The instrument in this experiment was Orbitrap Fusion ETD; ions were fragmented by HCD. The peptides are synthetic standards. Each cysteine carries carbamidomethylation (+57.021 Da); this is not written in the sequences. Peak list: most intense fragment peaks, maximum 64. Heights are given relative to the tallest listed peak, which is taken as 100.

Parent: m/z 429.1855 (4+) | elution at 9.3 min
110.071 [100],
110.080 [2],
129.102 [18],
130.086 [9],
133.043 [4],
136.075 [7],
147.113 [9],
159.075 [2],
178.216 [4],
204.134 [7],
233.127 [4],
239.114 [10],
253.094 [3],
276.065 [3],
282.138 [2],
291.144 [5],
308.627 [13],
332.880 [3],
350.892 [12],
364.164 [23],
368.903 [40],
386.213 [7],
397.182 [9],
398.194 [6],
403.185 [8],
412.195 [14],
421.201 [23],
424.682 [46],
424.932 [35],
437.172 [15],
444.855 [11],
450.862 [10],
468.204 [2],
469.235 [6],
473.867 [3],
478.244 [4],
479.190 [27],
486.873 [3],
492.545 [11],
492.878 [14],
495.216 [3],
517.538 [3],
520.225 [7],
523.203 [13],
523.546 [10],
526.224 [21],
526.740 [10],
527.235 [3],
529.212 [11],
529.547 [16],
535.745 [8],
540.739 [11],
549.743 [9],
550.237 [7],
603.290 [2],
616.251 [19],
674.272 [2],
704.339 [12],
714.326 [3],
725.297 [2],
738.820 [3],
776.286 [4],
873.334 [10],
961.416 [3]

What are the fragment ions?
147.113: y1+
204.134: y2+
364.164: y3+
479.190: y4+
616.251: y5+
308.627: y5++
776.286: y6+
873.334: y7+
437.172: y7++
492.545: y12+++
526.224: y13+++
239.114: b2+
291.144: b5++
421.201: b7++
549.743: b9++
450.862: b11+++
523.203: b13+++
129.102: y1-H2O+
130.086: y1-NH3+
282.138: b5-H2O++
412.195: b7-H2O++
540.739: b9-H2O++
424.682: precursor-H2O++++
424.932: precursor-NH3++++
159.075: int TG
253.094: int HD
276.065: int DC
110.071: imm. H
133.043: imm. C(cam)
136.075: imm. Y
492.878: y12+++ isotope
523.546: b13+++ isotope
550.237: b9++ isotope

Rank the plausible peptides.
HTGERPYPCHDCGK, probability 99%

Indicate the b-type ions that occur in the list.
b2, b5, b7, b9, b11 and b13.

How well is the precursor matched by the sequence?
Since the calculated m/z is 429.1860, the error works out to -1.1 ppm.

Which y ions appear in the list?
y1, y2, y3, y4, y5, y6, y7, y12 and y13.

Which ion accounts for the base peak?
The peak at m/z 110.071 belongs to imm. H, i.e. the immonium ion of histidine.